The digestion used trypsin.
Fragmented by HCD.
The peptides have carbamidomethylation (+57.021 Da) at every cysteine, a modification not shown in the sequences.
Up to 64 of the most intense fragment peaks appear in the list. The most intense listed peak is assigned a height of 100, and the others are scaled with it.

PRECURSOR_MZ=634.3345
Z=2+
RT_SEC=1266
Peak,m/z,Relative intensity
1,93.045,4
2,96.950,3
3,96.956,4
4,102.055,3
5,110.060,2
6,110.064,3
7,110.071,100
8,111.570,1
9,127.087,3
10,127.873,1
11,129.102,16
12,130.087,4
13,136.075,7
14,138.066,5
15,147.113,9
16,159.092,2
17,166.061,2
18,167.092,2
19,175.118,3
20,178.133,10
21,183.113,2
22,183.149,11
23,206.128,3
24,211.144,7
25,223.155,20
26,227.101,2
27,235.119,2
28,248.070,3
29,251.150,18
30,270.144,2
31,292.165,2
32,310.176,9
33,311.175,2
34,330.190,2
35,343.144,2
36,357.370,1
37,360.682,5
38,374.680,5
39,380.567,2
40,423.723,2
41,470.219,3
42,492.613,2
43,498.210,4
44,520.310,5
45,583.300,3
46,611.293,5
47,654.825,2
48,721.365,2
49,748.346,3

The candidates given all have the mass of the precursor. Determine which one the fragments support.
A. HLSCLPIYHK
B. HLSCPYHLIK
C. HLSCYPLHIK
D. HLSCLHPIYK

D fits best. Matched b and y ions by option: 4 for A, 3 for B, 3 for C and 8 for D.

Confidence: confident, 99%
Peak labels:
  110.071 imm H
  129.102 y(1)-H2O
  130.087 y(1)-NH3
  136.075 imm Y
  147.113 y(1)
  183.149 PI-CO internal
  211.144 PI internal
  223.155 a(2)
  235.119 HP internal
  248.070 SC internal
  251.150 b(2)
  292.165 y(2)-H2O
  310.176 y(2)
  374.680 b(6)++
  470.219 a(4)
  498.210 b(4)
  520.310 y(4)
  583.300 a(5)
  611.293 b(5)
  748.346 b(6)